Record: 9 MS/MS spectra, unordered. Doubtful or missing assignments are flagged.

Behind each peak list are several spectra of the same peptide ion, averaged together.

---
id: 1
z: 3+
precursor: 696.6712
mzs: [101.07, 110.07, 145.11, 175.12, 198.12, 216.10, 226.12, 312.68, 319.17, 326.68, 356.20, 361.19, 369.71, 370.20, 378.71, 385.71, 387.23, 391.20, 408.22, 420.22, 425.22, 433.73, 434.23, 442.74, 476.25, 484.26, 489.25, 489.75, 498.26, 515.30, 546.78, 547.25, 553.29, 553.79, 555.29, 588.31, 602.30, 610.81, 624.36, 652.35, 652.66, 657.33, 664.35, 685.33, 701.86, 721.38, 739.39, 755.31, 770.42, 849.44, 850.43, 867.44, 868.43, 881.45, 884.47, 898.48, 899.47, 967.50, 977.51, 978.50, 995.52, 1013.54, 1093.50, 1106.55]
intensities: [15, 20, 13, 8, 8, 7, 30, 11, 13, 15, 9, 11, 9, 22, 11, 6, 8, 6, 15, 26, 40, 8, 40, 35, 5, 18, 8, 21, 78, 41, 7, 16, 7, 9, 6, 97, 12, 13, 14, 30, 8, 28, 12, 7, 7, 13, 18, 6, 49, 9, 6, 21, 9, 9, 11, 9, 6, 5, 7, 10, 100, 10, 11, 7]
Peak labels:
  101.07 Imm-Q
  110.07 Imm-H
  145.11 whole tag
  175.12 y1
  198.12 int. QP-28
  216.10 int. SQ
  226.12 int. QP
  319.17 y3
  326.68 b4(2+)
  361.19 b5-18(2+)
  370.20 b5(2+)
  385.71 y8-98(2+)
  387.23 b2
  420.22 y4
  425.22 b6-18(2+)
  434.23 b6(2+)
  489.25 b7-18(2+)
  489.75 b7-17(2+)
  498.26 b7(2+)
  515.30 b3
  546.78 b8(2+)
  547.25 y10(2+)
  588.31 y6
  602.30 b9-17(2+)
  610.81 b9(2+)
  624.36 a4
  652.35 b4
  657.33 y7-98
  701.86 b11-98(2+)
  721.38 b5-18
  739.39 b5
  755.31 y7
  770.42 y8-98
  849.44 b6-18
  850.43 b6-17
  867.44 b6
  898.48 y9-98
  899.47 y9-98+i
  967.50 a7
  977.51 b7-18
  995.52 b7
  1093.50 y10
Shortlist:
1. [+144.1021]-LEQHSQQPQLS[+79.9663]PATSGR - near certain
PTMs: an iTRAQ 4-plex tag on the N-terminus and phosphorylation on S11
Matched intensity: 80%
Residues the ladder does not order: L1-E2, P12-A13, S15-G16

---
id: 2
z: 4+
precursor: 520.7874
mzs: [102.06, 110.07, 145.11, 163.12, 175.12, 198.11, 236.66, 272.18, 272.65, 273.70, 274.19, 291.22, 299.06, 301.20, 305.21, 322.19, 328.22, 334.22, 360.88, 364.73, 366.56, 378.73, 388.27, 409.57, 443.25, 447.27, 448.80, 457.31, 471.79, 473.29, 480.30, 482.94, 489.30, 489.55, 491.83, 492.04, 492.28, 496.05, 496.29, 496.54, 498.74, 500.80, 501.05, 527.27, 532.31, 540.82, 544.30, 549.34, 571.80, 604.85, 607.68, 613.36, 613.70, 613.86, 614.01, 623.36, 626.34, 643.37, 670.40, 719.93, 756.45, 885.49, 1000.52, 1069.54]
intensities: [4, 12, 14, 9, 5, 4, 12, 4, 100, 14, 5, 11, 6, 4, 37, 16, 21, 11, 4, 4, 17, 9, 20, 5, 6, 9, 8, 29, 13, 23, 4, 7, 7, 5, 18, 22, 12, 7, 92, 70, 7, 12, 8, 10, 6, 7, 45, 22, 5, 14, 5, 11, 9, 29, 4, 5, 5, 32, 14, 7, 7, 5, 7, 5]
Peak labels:
  102.06 Imm-E
  145.11 whole tag
  272.65 b4(2+)
  291.22 y1
  305.21 y5(3+)
  322.19 b5(2+)
  360.88 y6(3+)
  378.73 b6(2+)
  388.27 y2
  443.25 b7(2+)
  448.80 y5-17(2+)
  457.31 y5(2+)
  496.29 precursor-98(4+)
  496.54 precursor-98(4+)+i
  527.27 b4-17
  544.30 b4
  549.34 y7-98(2+)
  613.86 y8-98(2+)
  626.34 b5-17
  643.37 b5
  670.40 y9-98(2+)
  719.93 y10-98(2+)
  756.45 b6
  885.49 b7
  1000.52 b8
  1069.54 b9-98
Shortlist:
1. [+144.1021]-RAGDVLEDS[+79.9663]PK[+144.1021]RPK[+144.1021] - near certain
PTMs: an iTRAQ 4-plex tag on the N-terminus, phosphorylation on S9, an iTRAQ 4-plex tag on K11 and an iTRAQ 4-plex tag on K14
Matched intensity: 63%
Residues the ladder does not order: R1-D4, P10-R12

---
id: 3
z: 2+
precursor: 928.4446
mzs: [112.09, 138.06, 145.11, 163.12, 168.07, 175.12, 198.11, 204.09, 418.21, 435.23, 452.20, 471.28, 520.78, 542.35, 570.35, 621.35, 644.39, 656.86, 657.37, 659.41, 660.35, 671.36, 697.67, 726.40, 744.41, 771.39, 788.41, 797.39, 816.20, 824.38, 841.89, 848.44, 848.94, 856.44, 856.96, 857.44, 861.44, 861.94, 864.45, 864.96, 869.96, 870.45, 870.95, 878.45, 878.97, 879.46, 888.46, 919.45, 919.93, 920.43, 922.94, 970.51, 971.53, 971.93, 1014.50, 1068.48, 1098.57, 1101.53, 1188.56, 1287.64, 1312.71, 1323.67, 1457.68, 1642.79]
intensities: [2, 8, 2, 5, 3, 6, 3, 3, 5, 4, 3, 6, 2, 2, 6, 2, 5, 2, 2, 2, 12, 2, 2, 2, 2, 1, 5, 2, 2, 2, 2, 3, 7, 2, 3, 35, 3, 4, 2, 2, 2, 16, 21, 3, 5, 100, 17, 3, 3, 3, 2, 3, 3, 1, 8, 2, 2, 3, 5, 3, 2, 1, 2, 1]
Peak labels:
  112.09 Imm-R-17
  145.11 whole tag
  175.12 y1
  418.21 y3-17
  435.23 y3
  471.28 b3-98
  570.35 b4-98
  657.37 b5-98
  660.35 y5
  744.41 b6-98
  788.41 y6
  824.38 b6-18
  879.46 precursor-98(2+)
  919.45 precursor-18(2+)
  919.93 precursor-17(2+)
  920.43 precursor-17(2+)+i
  970.51 b8-98
  1014.50 y8
  1068.48 b8
  1098.57 b9-98
  1101.53 y9
  1188.56 y10
  1287.64 y11
  1323.67 b11-98
Shortlist:
1. [+144.1021]-RTS[+79.9663]VSSPEQPQPYR - likely
2. [+144.1021]-RT[+79.9663]SVSSPEQPQPYR - long shot

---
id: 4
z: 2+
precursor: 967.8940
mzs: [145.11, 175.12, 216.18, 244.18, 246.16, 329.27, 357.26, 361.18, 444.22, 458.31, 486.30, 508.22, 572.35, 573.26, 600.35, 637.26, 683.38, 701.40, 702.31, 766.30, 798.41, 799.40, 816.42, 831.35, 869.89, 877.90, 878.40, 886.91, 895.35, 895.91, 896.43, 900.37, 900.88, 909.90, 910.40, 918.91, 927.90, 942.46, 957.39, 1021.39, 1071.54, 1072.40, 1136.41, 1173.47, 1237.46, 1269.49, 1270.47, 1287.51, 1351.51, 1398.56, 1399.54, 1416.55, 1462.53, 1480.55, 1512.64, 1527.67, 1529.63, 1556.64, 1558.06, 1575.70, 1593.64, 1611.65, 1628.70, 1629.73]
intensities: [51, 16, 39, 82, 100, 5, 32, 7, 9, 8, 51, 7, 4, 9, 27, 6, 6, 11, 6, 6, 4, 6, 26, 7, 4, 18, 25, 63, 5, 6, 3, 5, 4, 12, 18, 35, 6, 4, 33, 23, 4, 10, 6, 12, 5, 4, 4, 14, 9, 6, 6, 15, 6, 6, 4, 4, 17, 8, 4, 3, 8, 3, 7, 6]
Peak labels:
  145.11 whole tag
  175.12 y1
  216.18 a1
  244.18 b1
  246.16 y2
  329.27 a2
  357.26 b2
  361.18 y3
  444.22 y4-64
  458.31 a3
  486.30 b3
  508.22 y4
  572.35 a4
  573.26 y5-64
  600.35 b4
  637.26 y5
  683.38 b5-18
  701.40 b5
  702.31 y6-64
  766.30 y6
  798.41 b6-18
  799.40 b6-17
  816.42 b6
  831.35 y7-64
  895.35 y7
  918.91 precursor-98(2+)
  942.46 b8-98
  1021.39 y9-98
  1136.41 y10-98
  1237.46 y11-98
  1351.51 y12-98
  1480.55 y13-98
  1593.64 y14-98
Shortlist:
1. [+144.1021]-VIENTDGS[+79.9663]EEEM[+15.9949]DAR - near certain
PTMs: an iTRAQ 4-plex tag on the N-terminus, phosphorylation on S8 and oxidation on M12
Matched intensity: 65%
Residues the ladder does not order: G7-S8

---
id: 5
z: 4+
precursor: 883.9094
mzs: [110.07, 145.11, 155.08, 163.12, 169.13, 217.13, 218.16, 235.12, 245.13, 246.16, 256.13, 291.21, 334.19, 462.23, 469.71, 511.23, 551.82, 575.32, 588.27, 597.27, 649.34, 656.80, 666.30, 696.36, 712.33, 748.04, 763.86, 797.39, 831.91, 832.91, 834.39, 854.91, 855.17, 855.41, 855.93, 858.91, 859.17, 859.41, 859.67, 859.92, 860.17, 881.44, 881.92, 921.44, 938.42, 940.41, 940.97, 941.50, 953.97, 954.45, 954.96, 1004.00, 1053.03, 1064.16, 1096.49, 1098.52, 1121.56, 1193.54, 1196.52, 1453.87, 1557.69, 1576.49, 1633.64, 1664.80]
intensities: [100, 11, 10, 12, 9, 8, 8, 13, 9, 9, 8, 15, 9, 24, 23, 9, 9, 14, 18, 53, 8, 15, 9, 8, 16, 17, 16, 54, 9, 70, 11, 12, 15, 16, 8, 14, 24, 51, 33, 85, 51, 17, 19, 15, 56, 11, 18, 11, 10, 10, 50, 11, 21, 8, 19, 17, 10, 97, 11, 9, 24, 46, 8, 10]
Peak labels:
  110.07 Imm-H
  145.11 whole tag
  155.08 int. PG
  217.13 int. PF-28
  218.16 a1
  235.12 int. HP
  245.13 int. PF
  246.16 b1
  256.13 int. PGT
  291.21 y1
  334.19 int. PVH
  462.23 b3
  469.71 y6(2+)
  511.23 y7-18(2+)
  551.82 b8-98(2+)
  575.32 b4
  588.27 y9-18(2+)
  597.27 y9(2+)
  656.80 y10-18(2+)
  696.36 b10-98(2+)
  712.33 y4
  763.86 y12(2+)
  797.39 b12-98(2+)
  832.91 b13-98(2+)
  859.41 precursor-98(4+)
  859.67 precursor-98(4+)+i
  859.92 precursor-98(4+)+2i
  860.17 precursor-98(4+)+3i
  881.44 b14-98(2+)
  921.44 y15(2+)
  938.42 y6
  954.96 b15-98(2+)
  1053.03 b17-98(2+)
  1096.49 y8
  1121.56 b18-98(2+)
  1193.54 y9
  1664.80 b13-98
Shortlist:
1. [+144.1021]-TSELS[+79.9663]VK[+144.1021]SC[+57.0215]ESDAPFPVHPGTPEC[+57.0215]C[+57.0215]TK[+144.1021] - very likely
2. [+144.1021]-TSELSVK[+144.1021]S[+79.9663]C[+57.0215]ESDAPFPVHPGTPEC[+57.0215]C[+57.0215]TK[+144.1021] - long shot
PTMs: an iTRAQ 4-plex tag on the N-terminus, phosphorylation on S5, an iTRAQ 4-plex tag on K7, carbamidomethylation on C9, carbamidomethylation on C24, carbamidomethylation on C25 and an iTRAQ 4-plex tag on K27
Matched intensity: 73%
Residues the ladder does not order: S2-E3, S5-D12, A13-F15, P16-H18, G20-T21, P22-E23, C24-T26

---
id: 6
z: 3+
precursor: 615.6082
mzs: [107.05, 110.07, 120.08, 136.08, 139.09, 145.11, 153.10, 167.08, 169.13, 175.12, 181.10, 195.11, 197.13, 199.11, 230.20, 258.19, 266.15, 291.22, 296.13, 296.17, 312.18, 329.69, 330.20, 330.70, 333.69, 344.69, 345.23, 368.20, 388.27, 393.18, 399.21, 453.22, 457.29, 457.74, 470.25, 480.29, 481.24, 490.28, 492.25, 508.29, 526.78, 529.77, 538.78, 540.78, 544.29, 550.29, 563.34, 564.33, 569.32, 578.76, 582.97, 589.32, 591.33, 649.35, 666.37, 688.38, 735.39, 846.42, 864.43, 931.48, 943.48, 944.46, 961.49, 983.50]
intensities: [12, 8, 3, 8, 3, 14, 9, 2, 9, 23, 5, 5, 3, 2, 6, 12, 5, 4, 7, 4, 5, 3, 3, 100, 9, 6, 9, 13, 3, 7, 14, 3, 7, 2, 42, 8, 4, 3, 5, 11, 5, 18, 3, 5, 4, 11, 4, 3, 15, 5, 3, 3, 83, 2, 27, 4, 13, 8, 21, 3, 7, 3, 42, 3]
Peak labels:
  110.07 Imm-H
  136.08 Imm-Y
  145.11 whole tag
  169.13 int. PV-28
  175.12 y1
  195.11 int. PP
  197.13 int. PV
  230.20 a1
  258.19 b1
  312.18 y2
  333.69 y6(2+)
  345.23 b2
  368.20 y7-98(2+)
  399.21 y3
  453.22 y4-17
  470.25 y4
  480.29 a3
  490.28 b3-18
  492.25 int. PVASH
  508.29 b3
  529.77 y10-98(2+)
  569.32 y5
  578.76 y10(2+)
  591.33 b4-98
  649.35 y6-17
  666.37 y6
  688.38 b5-98
  735.39 y7-98
  864.43 y8-98
  961.49 y9-98
Shortlist:
1. [+144.1021]-ISYT[+79.9663]PPES[+79.9663]PVASHR - near certain
PTMs: an iTRAQ 4-plex tag on the N-terminus, phosphorylation on T4 and phosphorylation on S8
Matched intensity: 63%
Residues the ladder does not order: P5-S8

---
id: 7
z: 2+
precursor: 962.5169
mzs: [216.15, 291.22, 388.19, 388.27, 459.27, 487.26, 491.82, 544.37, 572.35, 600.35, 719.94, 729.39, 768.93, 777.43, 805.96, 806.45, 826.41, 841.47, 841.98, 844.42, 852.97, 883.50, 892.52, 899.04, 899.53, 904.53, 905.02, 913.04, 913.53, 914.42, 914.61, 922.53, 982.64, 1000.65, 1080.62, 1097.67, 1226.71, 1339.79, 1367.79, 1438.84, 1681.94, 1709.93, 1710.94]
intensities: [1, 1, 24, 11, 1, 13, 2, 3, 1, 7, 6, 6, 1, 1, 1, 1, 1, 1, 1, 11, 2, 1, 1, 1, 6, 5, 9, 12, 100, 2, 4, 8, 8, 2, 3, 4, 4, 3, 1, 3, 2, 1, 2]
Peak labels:
  216.15 b1
  291.22 y1
  388.19 b3
  388.27 y2
  459.27 a4
  487.26 b4
  491.82 y6-98(2+)
  544.37 y3
  572.35 a5
  600.35 b5
  719.94 y10-98(2+)
  729.39 b6
  805.96 y12-98(2+)
  806.45 y12-98(2+)+i
  844.42 b7
  913.53 precursor-98(2+)
  982.64 y6-98
  1080.62 y6
  1097.67 y7-98
  1226.71 y8-98
  1339.79 y9-98
Shortlist:
1. [+144.1021]-AGDVLEDS[+79.9663]PK[+144.1021]RPK[+144.1021] - near certain
PTMs: an iTRAQ 4-plex tag on the N-terminus, phosphorylation on S8, an iTRAQ 4-plex tag on K10 and an iTRAQ 4-plex tag on K13
Matched intensity: 75%
Residues the ladder does not order: G2-D3, S8-K10

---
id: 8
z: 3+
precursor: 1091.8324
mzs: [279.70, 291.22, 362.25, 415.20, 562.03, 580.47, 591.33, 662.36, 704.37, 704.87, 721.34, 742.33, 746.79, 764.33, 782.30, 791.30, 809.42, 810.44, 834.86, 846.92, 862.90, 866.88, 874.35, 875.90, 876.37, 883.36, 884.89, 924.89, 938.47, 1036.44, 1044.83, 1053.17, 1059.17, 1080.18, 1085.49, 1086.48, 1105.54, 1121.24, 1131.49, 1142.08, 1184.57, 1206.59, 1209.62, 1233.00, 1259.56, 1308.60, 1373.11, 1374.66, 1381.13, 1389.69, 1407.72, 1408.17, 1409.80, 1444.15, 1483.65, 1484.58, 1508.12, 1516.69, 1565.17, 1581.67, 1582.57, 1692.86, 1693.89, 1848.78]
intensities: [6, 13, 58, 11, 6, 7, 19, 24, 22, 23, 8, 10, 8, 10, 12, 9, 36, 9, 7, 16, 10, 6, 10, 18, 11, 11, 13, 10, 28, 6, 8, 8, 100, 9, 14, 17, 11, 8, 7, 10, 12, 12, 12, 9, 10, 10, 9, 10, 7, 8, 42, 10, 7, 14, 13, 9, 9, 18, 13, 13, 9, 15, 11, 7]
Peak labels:
  291.22 y1
  362.25 y2
  415.20 b3-98
  591.33 y5
  662.36 y6
  704.37 y13(2+)
  704.87 y13(2+)+i
  742.33 b12-98(2+)
  746.79 b11-18(2+)
  764.33 b6-98
  782.30 b12-18(2+)
  809.42 y7
  810.44 y7+i
  846.92 y16(2+)
  874.35 b14-18(2+)
  883.36 b14(2+)
  884.89 b15-98(2+)
  924.89 b15-18(2+)
  938.47 y8
  1059.17 precursor-98(3+)
  1142.08 y21(2+)
  1206.59 y22(2+)
  1209.62 y11
  1233.00 b21(2+)
  1381.13 y25(2+)
  1389.69 y13-18
  1407.72 y13
  1483.65 b12-98
  1581.67 b12
  1692.86 y16
  1693.89 y16+i
  1848.78 b15-18
Shortlist:
1. [+144.1021]-S[+79.9663]NSFSDEREFSAPSTPTGTLEFAGGDAK[+144.1021] - toss-up
2. [+144.1021]-SNS[+79.9663]FSDEREFSAPSTPTGTLEFAGGDAK[+144.1021] - toss-up
3. [+144.1021]-SNSFS[+79.9663]DEREFSAPSTPTGTLEFAGGDAK[+144.1021] - long shot

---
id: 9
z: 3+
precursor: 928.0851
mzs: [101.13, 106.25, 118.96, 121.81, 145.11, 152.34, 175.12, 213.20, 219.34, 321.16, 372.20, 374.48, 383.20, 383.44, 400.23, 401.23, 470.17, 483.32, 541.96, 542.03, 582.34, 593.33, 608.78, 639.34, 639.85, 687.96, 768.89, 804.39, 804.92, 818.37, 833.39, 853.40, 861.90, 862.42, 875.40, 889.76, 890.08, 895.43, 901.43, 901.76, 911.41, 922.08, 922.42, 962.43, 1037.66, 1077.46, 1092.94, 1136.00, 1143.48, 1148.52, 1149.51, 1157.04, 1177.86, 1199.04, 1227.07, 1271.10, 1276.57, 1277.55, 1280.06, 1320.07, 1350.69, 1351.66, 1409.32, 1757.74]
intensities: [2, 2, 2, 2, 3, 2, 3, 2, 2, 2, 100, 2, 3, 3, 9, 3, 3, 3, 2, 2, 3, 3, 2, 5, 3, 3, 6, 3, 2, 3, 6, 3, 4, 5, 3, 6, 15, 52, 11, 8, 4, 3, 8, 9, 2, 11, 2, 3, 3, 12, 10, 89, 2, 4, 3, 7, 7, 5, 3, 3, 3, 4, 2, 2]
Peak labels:
  145.11 whole tag
  175.12 y1
  372.20 b3-98
  383.20 y3-17
  400.23 y3
  470.17 b3
  582.34 b11-98(2+)
  639.34 b12-98(2+)
  639.85 b12-98(2+)+i
  768.89 b14-98(2+)
  804.39 b15-98(2+)
  833.39 y7
  853.40 b15(2+)
  861.90 b16-98(2+)
  862.42 b16-98(2+)+i
  895.43 precursor-98(3+)
  922.08 precursor-18(3+)
  922.42 precursor-17(3+)
  962.43 y8
  1077.46 y9
  1148.52 y10
  1157.04 y21(2+)
  1227.07 y23-98(2+)
  1276.57 y11
  1277.55 y11+i
Shortlist:
1. [+144.1021]-SGT[+79.9663]PPRPGSVTNMQADEC[+57.0215]TATPQR - likely
2. [+144.1021]-S[+79.9663]GTPPRPGSVTNMQADEC[+57.0215]TATPQR - long shot

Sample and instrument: Taxon: Mus musculus. Fragmented using HCD.